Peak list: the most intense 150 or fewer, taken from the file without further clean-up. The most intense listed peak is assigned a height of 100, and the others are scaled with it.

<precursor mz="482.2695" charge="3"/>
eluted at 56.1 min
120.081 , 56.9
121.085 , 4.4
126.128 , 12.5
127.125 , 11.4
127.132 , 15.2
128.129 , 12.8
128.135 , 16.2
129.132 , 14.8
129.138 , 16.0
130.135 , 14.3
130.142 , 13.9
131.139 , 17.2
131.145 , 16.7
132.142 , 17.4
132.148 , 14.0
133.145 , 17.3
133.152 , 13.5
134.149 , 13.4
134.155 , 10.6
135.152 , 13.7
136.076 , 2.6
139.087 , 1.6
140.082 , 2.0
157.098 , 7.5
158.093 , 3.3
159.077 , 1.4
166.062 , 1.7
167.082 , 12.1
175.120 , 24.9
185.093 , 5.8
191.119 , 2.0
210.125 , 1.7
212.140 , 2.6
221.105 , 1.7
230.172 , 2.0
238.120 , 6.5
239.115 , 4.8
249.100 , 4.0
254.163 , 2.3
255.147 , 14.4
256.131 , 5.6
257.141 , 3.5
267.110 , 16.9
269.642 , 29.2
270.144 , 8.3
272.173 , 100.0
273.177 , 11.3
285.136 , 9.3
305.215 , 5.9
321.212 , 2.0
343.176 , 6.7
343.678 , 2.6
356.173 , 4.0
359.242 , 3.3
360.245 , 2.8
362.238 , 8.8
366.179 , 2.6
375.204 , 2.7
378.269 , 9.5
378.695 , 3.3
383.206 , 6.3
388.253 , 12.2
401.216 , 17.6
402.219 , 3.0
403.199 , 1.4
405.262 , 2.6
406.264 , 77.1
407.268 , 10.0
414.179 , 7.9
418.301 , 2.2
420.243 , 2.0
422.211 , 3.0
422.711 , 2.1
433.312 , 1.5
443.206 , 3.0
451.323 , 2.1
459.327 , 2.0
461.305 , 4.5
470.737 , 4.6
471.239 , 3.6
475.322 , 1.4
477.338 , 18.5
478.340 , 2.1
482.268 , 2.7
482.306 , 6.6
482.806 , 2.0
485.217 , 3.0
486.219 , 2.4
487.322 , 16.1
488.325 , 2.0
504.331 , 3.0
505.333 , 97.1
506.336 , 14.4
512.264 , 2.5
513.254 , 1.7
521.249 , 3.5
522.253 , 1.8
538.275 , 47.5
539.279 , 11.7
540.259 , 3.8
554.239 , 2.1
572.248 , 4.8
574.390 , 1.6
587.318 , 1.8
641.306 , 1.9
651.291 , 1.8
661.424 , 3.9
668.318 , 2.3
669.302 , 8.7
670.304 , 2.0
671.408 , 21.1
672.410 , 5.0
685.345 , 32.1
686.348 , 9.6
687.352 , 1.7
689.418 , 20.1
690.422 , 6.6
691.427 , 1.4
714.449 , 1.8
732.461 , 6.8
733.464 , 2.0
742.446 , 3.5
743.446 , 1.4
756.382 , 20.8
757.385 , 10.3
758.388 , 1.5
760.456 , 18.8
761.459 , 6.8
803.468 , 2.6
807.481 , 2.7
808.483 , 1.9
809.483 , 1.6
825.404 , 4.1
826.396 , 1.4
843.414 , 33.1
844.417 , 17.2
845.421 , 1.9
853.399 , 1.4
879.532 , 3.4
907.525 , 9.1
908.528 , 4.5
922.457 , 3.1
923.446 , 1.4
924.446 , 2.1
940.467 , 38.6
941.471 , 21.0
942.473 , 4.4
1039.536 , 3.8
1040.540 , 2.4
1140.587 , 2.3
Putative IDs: {"[TMTpro]-TVPSAFHEPR": "high, 99%"}
Modified residues: a TMTpro tag on the N-terminus
Molecular formula: C59[13C]7H102N16[15N]2O18
Precursor mass error: +5.0 ppm
Explained intensity: 92%
Backbone bonds with an ion: 9 of 9
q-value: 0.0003
Source protein: Metabotropic glycine receptor (Gpr158, Q8C419)
Location: 602-611
Residues whose order the peaks leave open: none
Identified fragments:
  272.173 y2
  505.333 b2
  406.264 b1
  120.081 immonium F
  538.275 y4
  940.467 y8
  843.414 y7
  685.345 y5
  269.642 y4^2
  175.120 y1
  671.408 b4-18
  941.471 y8 M+1
  756.382 y6
  689.418 b4
  760.456 b5
  477.338 a2
  401.216 y3
  132.142 reporter
  133.145 reporter
  131.139 reporter
  844.417 y7 M+1
  267.110 int. HE
  131.145 reporter
  128.135 reporter
  487.322 b2-18
  129.138 reporter
  127.132 reporter
  129.132 reporter
  255.147 y2-17
  506.336 b2 M+1
  130.135 reporter
  132.148 reporter
  130.142 reporter
  135.152 reporter
  133.152 reporter
  134.149 reporter
  128.129 reporter
  126.128 reporter
  167.082 int. PS-18
  539.279 y4 M+1
  127.125 reporter
  273.177 y2 M+1
  134.155 reporter
  757.385 y6 M+1
  407.268 b1 M+1
  686.348 y5 M+1
  378.269 a1
  285.136 int. FH
  907.525 b6
  669.302 int. PSAFHE
  270.144 y4^2 M+1
  414.179 int. FHE
  157.098 int. PS-28
  761.459 b5 M+1
  732.461 a5
  343.176 y5^2
  690.422 b4 M+1
  238.120 int. PSA-18
  383.206 y3-18
  305.215 tag ion
  185.093 int. PS
  256.131 int. PSA
  672.410 b4-18 M+1
  239.115 int. HE-28
  470.737 y8^2
  908.528 b6 M+1
  942.473 y8 M+2
  121.085 immonium F M+1
  825.404 y7-18
  249.100 int. HE-18
  356.173 int. AFH
  661.424 a4
  1039.536 y9
  540.259 int. PSAFH
  471.239 y8^2 M+1
  257.141 int. FH-28
  521.249 y4-17
  742.446 b5-18
  879.532 a6
  158.093 y1-17
  378.695 y6^2
  922.457 y8-18
  485.217 int. AFHE
  422.211 y7^2
  443.206 int. SAFH
  402.219 y3 M+1
  482.268 parent^3
  343.678 y5^2 M+1
  1040.540 y9 M+1
  254.163 y2-18
  668.318 y5-17
  478.340 a2 M+1
  422.711 y7^2 M+1
  488.325 b2-18 M+1
  733.464 a5 M+1
  670.304 int. PSAFHE M+1
  845.421 y7 M+2
  522.253 y4-17 M+1
  587.318 b8^2
  687.352 y5 M+2
  574.390 a3
  758.388 y6 M+2
  743.446 b5-18 M+1
  403.199 int. PSAF
  691.427 b4 M+2
  159.077 int. SA
  923.446 y8-17

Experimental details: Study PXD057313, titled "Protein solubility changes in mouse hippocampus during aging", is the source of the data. The sample analysed here came from Mus musculus. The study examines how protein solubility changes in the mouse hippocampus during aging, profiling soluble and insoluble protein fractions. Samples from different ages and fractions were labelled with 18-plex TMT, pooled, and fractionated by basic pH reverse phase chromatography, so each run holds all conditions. Sample details: run type: fraction series; material: hippocampus; fraction: 40. The proteins had been digested by trypsin. Mass spectrometer Orbitrap Exploris 480, fragmentation HCD.